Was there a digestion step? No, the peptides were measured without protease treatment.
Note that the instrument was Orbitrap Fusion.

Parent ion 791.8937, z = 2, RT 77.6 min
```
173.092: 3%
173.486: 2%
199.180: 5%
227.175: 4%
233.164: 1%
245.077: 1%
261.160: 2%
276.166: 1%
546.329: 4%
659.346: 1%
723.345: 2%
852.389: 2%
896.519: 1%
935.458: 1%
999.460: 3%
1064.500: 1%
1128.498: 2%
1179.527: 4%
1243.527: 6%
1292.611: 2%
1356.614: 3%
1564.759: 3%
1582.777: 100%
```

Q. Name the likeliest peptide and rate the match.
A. LLLDEFENM[Oxidation]SVTR
Reliability: 99%
Not ruled out: none close

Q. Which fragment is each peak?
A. 199.180 a2, 227.175 b2, 276.166 y2, 659.346 y6-CH4SO, 723.345 y6, 852.389 y7, 935.458 y8-CH4SO, 999.460 y8, 1064.500 y9-CH4SO, 1128.498 y9, 1179.527 y10-CH4SO, 1243.527 y10, 1292.611 y11-CH4SO, 1356.614 y11, 1582.777 precursor